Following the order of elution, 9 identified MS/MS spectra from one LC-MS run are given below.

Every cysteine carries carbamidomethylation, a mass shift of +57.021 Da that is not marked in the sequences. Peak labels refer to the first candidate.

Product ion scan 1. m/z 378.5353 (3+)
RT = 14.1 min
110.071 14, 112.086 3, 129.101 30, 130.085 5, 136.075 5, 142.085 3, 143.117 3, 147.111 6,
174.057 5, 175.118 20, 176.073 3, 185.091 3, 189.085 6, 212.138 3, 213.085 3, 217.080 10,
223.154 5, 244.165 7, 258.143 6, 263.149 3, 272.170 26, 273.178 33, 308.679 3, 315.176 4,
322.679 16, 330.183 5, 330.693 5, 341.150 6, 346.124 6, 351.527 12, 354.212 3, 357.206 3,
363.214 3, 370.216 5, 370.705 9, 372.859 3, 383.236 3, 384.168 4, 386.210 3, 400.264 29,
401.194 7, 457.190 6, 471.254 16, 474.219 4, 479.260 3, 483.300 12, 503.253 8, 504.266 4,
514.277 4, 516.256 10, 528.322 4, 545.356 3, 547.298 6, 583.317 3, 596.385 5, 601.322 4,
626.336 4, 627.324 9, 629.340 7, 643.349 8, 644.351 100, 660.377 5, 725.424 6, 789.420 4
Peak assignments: 175.118 (y1 +R), 272.170 (y2 +P), 400.264 (y3 +K), 547.298 (y4 +M[Oxidation]), 660.377 (y5 +I), 330.693 (y5²⁺), 789.420 (y6 +E), 503.253 (y8²⁺ +SE), 474.219 (b4), 383.236 (y3-NH3), 483.300 (y4-CH4SO), 596.385 (y5-CH4SO), 643.349 (y5-NH3), 725.424 (y6-CH4SO), 386.210 (y6-H2O²⁺), 471.254 (y8-CH4SO²⁺), 457.190 (b4-NH3), 372.859 (prec-NH3³⁺), 346.124 (internal-SEE), 112.086 (immonium R-NH3)
ID: KSEEIM[Oxidation]KPR
Conf.: 0.99
Calculated mass: 1132.5910 Da; Neutral mass: 1132.584 Da

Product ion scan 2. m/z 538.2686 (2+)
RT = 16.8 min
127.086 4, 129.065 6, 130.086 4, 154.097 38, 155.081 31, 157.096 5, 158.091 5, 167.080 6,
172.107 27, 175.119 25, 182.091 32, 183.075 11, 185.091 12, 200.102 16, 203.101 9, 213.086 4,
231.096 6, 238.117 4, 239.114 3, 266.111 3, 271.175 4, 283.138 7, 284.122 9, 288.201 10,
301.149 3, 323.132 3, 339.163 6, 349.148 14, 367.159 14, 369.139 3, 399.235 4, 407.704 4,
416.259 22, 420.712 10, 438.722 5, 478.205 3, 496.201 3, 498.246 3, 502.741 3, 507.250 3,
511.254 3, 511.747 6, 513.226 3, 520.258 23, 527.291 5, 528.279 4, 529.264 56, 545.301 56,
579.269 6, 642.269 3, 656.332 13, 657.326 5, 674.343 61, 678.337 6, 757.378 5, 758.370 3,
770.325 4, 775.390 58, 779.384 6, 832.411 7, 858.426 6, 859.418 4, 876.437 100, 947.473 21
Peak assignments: 175.119 (y1 +R), 288.201 (y2 +L), 416.259 (y3 +Q), 545.301 (y4 +E), 674.343 (y5 +E), 775.390 (y6 +T), 876.437 (y7 +T), 438.722 (y7²⁺), 947.473 (y8 +A), 200.102 (b2 +QA), 301.149 (b3 +T), 158.091 (y1-NH3), 271.175 (y2-NH3), 399.235 (y3-NH3), 527.291 (y4-H2O), 528.279 (y4-NH3), 656.332 (y5-H2O), 757.378 (y6-H2O), 758.370 (y6-NH3), 858.426 (y7-H2O), 859.418 (y7-NH3), 182.091 (b2-H2O), 183.075 (b2-NH3), 283.138 (b3-H2O), 284.122 (b3-NH3), 513.226 (b5-H2O), 642.269 (b6-H2O), 770.325 (b7-H2O), 172.107 (a2), 529.264 (prec-H2O²⁺), 185.091 (internal-TT-H2O), 203.101 (internal-TT), 213.086 (internal-TE-H2O), 231.096 (internal-TE)
ID: QATTEEQLR
Conf.: 0.99
Calculated mass: 1074.5306 Da; Neutral mass: 1074.523 Da

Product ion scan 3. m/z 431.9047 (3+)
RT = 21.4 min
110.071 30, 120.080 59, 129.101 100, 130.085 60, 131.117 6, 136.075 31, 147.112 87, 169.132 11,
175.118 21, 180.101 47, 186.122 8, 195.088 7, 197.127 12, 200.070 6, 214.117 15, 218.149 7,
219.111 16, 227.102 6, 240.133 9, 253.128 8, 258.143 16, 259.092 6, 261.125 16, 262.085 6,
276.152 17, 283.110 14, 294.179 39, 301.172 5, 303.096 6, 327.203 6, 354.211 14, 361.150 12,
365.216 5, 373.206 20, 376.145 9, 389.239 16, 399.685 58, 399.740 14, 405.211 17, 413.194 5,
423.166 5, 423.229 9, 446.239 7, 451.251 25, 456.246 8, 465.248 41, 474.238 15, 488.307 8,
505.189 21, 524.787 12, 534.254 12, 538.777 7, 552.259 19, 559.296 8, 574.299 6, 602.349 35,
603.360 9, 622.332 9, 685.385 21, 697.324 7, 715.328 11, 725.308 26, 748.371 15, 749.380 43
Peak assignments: 147.112 (y1 +K), 218.149 (y2 +A), 365.216 (y3 +F), 559.296 (y5 +GH), 622.332 (b5), 465.248 (b8²⁺ +IGH), 538.777 (b9²⁺ +F), 574.299 (b10²⁺ +A), 129.101 (y1-H2O), 130.085 (y1-NH3), 456.246 (b8-H2O²⁺), 110.071 (immonium H), 120.080 (immonium F)
ID: [Gln->pyro-Glu]-QRKPEIGHFAK
Conf.: 0.95
Calculated mass: 1292.6990 Da; Neutral mass: 1292.692 Da
Further peaks fit a co-eluting peptide: LM[Oxidation]NVIEK, charge 2, m/z 431.74; its peaks: 261.125 (b2), 276.152 (y2), 389.239 (y3), 474.238 (b4), 488.307 (y4), 602.349 (y5), 749.380 (y6)

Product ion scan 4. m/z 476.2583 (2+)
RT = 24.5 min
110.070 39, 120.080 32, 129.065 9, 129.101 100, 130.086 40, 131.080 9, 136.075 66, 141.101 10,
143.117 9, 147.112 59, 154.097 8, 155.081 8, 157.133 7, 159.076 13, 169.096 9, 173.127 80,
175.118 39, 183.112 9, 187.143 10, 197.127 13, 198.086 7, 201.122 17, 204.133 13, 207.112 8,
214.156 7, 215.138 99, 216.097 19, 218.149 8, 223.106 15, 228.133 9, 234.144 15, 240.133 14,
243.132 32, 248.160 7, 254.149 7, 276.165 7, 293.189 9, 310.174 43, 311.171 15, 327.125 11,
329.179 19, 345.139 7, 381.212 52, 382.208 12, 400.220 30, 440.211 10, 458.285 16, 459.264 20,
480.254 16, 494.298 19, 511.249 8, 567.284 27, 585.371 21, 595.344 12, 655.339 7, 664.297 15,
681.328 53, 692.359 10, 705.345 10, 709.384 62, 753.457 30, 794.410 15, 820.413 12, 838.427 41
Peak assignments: 147.112 (y1 +K), 310.174 (y2 +Y), 381.212 (y3 +A), 494.298 (y4 +I), 595.344 (y5 +T), 709.384 (y6 +N), 838.427 (y7 +E), 243.132 (b2 +LE), 129.101 (y1-H2O), 130.086 (y1-NH3), 692.359 (y6-NH3), 820.413 (y7-H2O), 440.211 (b4-H2O), 215.138 (a2), 329.179 (a3), 345.139 (internal-ENT), 400.220 (internal-NTIA), 136.075 (immonium Y)
ID: LENTIAYK
Conf.: 0.99
Calculated mass: 950.5073 Da; Neutral mass: 950.502 Da
Further peaks fit a co-eluting peptide: ASLNSGFTR, charge 2, m/z 476.74; its peaks: 159.076 (b2), 175.118 (y1), 276.165 (y2), 480.254 (y4), 567.284 (y5), 681.328 (y6), 794.410 (y7)

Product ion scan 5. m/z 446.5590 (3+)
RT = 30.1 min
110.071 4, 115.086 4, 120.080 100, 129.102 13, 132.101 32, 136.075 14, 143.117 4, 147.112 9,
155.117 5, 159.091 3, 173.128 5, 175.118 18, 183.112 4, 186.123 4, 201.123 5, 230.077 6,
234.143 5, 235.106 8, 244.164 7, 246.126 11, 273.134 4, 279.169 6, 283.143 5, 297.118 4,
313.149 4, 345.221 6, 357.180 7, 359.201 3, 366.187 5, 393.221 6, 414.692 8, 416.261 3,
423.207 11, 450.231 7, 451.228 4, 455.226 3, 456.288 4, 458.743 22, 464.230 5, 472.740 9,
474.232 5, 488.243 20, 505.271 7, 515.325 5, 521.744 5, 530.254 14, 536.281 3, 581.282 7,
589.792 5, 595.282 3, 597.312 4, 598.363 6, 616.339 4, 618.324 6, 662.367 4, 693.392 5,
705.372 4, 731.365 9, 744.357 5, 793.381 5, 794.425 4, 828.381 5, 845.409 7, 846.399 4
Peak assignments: 132.101 (y1 +I), 279.169 (y2 +F), 359.201 (b3 +RTT), 488.243 (b4 +E), 616.339 (b5 +K), 731.365 (b6 +D), 366.187 (b6²⁺), 845.409 (b7 +N), 423.207 (b7²⁺), 472.740 (b8²⁺ +V), 530.254 (b9²⁺ +D), 357.180 (b6-H2O²⁺), 828.381 (b7-NH3), 414.692 (b7-NH3²⁺), 464.230 (b8-NH3²⁺), 521.744 (b9-NH3²⁺), 230.077 (internal-DN), 120.080 (immonium F)
ID: RTTEKDNVDFI
Conf.: 0.99
Calculated mass: 1336.6623 Da; Neutral mass: 1336.655 Da

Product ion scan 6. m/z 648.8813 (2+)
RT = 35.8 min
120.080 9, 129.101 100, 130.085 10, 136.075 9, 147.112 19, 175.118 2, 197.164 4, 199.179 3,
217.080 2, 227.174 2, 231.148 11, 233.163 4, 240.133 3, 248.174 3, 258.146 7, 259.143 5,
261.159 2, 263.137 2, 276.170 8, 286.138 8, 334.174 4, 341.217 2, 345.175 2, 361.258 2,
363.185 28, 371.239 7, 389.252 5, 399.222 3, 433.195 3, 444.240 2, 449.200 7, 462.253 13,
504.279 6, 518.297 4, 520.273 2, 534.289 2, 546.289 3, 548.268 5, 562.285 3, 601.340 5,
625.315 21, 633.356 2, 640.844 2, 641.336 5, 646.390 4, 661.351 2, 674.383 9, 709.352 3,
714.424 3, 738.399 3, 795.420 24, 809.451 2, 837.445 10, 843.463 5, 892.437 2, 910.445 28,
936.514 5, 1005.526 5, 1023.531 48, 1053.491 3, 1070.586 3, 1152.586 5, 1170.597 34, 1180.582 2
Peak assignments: 175.118 (y1 +R), 504.279 (y4 +SNK), 601.340 (y5 +P), 714.424 (y6 +I), 843.463 (y7 +E), 1070.586 (y9 +NI), 227.174 (b2 +IL), 341.217 (b3 +N), 199.179 (a2)
ID: ILNIEIPSNKR
Conf.: 0.90
Calculated mass: 1295.7561 Da; Neutral mass: 1295.748 Da
Further peaks fit a co-eluting peptide: KFLDGIYVSEK, charge 2, m/z 649.85; its peaks: 147.112 (y1), 276.170 (b2), 363.185 (y3), 389.252 (b3), 462.253 (y4), 625.315 (y5), 674.383 (b6), 738.399 (y6), 795.420 (y7), 837.445 (b7), 910.445 (y8), 936.514 (b8), 1023.531 (y9), 1152.586 (b10), 1170.597 (y10)

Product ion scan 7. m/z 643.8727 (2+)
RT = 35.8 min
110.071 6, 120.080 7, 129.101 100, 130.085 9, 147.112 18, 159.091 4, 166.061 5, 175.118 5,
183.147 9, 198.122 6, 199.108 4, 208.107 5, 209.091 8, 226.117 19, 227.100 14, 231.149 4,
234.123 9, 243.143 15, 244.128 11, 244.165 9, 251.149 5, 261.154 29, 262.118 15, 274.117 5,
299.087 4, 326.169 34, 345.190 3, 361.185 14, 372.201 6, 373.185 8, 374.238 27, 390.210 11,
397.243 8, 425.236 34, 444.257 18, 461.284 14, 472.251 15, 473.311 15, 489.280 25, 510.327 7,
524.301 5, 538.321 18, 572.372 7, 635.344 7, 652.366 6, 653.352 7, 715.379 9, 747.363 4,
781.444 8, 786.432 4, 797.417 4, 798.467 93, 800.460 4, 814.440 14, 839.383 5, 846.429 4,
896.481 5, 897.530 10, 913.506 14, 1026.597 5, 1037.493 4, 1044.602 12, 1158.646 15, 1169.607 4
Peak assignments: 147.112 (y1 +K), 261.154 (y2 +N), 374.238 (y3 +L), 572.372 (y5 +VV), 798.467 (y7 +PE), 897.530 (y8 +V), 1044.602 (y9 +F), 1158.646 (y10 +N), 243.143 (b2 +KN), 390.210 (b3 +F), 489.280 (b4 +V), 715.379 (b6 +PE), 814.440 (b7 +V), 913.506 (b8 +V), 1026.597 (b9 +L), 129.101 (y1-H2O), 130.085 (y1-NH3), 244.128 (y2-NH3), 781.444 (y7-NH3), 226.117 (b2-NH3), 372.201 (b3-H2O), 373.185 (b3-NH3), 472.251 (b4-NH3), 797.417 (b7-NH3), 896.481 (b8-NH3), 461.284 (a4), 199.108 (internal-PE-CO), 209.091 (internal-PE-H2O), 227.100 (internal-PE), 234.123 (internal-NF-CO), 262.118 (internal-NF), 326.169 (internal-VPE), 361.185 (internal-NFV), 425.236 (internal-VPEV), 538.321 (internal-PEVVL), 652.366 (internal-PEVVLN), 120.080 (immonium F)
ID: KNFVPEVVLNK
Conf.: 0.99
Calculated mass: 1285.7394 Da; Neutral mass: 1285.731 Da

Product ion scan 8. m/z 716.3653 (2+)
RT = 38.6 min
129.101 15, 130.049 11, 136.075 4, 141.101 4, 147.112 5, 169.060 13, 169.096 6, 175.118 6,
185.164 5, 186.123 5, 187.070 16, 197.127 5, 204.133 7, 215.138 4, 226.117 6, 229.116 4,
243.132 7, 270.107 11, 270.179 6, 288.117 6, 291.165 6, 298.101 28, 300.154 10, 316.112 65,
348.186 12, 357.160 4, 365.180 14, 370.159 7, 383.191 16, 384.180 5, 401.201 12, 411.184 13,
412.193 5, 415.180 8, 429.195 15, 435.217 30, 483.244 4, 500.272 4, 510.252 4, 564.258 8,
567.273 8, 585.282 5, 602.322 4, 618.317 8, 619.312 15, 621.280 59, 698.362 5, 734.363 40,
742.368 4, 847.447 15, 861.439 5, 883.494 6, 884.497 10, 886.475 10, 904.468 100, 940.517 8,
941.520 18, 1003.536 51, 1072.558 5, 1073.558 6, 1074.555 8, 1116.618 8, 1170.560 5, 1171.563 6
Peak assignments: 147.112 (y1 +K), 204.133 (y2 +G), 291.165 (y3 +S), 348.186 (y4 +G), 435.217 (y5 +S), 564.258 (y6 +E), 621.280 (y7 +G), 734.363 (y8 +I), 847.447 (y9 +L), 904.468 (y10 +G), 1003.536 (y11 +V), 1116.618 (y12 +I), 187.070 (b2 +EG), 316.112 (b3 +E), 429.195 (b4 +I), 585.282 (b6 +VG), 698.362 (b7 +L), 129.101 (y1-H2O), 186.123 (y2-H2O), 169.060 (b2-H2O), 298.101 (b3-H2O), 411.184 (b4-H2O), 510.252 (b5-H2O), 567.273 (b6-H2O), 288.117 (a3), 401.201 (a4), 215.138 (internal-EI-CO), 243.132 (internal-EI), 270.179 (internal-IVG), 300.154 (internal-GEI)
ID: EGEIVGLIGESGSGK
Conf.: 0.99
Calculated mass: 1430.7253 Da; Neutral mass: 1430.716 Da

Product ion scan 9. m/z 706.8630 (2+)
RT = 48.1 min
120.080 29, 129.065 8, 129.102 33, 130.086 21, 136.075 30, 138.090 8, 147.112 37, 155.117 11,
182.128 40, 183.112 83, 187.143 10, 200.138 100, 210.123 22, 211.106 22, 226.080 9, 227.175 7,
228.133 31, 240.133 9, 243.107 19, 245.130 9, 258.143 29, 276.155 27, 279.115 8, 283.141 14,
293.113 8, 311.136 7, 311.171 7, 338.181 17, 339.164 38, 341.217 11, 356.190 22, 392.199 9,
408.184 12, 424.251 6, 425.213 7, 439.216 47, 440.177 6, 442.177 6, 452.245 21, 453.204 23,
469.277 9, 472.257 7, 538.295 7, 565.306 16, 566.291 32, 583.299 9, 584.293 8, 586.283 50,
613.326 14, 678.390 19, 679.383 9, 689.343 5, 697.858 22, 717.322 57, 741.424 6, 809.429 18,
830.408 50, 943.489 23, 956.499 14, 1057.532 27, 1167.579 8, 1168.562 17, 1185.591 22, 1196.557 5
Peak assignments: 147.112 (y1 +K), 276.155 (y2 +E), 439.216 (y3 +Y), 586.283 (y4 +F), 717.322 (y5 +M), 830.408 (y6 +L), 943.489 (y7 +L), 1057.532 (y8 +N), 1185.591 (y9 +Q), 228.133 (b2 +QV), 356.190 (b3 +Q), 129.102 (y1-H2O), 130.086 (y1-NH3), 258.143 (y2-H2O), 1167.579 (y9-H2O), 1168.562 (y9-NH3), 584.293 (y9-H2O²⁺), 210.123 (b2-H2O), 211.106 (b2-NH3), 338.181 (b3-H2O), 339.164 (b3-NH3), 453.204 (b4-NH3), 565.306 (b5-H2O), 566.291 (b5-NH3), 678.390 (b6-H2O), 809.429 (b7-H2O), 956.499 (b8-H2O), 200.138 (a2), 697.858 (prec-H2O²⁺), 227.175 (internal-LL), 243.107 (internal-QN), 245.130 (internal-LM), 279.115 (internal-MF), 283.141 (internal-FY-CO), 293.113 (internal-YE), 311.136 (internal-FY), 341.217 (internal-NLL), 392.199 (internal-LMF), 440.177 (internal-FYE), 442.177 (internal-MFY), 469.277 (internal-QNLL), 472.257 (internal-NLLM), 120.080 (immonium F), 136.075 (immonium Y)
ID: QVQNLLMFYEK
Conf.: 0.99
Calculated mass: 1411.7170 Da; Neutral mass: 1411.711 Da

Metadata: Digest: trypsin. For these measurements the instrument was Orbitrap Exploris 480 and fragmentation was done by HCD.